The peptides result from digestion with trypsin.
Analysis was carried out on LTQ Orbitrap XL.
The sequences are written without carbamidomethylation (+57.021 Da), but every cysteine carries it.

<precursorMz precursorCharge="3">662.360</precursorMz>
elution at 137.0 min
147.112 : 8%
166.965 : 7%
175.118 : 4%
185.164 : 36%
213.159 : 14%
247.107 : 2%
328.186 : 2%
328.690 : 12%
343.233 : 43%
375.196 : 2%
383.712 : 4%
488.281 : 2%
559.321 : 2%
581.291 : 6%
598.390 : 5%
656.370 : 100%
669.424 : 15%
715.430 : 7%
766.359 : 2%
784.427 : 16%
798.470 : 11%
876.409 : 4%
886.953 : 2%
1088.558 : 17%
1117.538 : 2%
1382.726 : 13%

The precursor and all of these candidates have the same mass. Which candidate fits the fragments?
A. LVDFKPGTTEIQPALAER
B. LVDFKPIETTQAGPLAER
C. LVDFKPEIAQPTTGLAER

Answer A: LVDFKPGTTEIQPALAER. Matching b and y ions: 12 for A, 7 for B and 7 for C.

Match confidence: 99%
Marked peaks: 175.118 [y1] | 185.164 [a2] | 213.159 [b2] | 328.186 [b3] | 328.690 [y6++] | 375.196 [y3] | 383.712 [y7-H2O++] | 488.281 [y4] | 559.321 [y5] | 656.370 [y6] | 784.427 [y7] | 886.953 [y16++] | 1088.558 [b10] | 1382.726 [y13]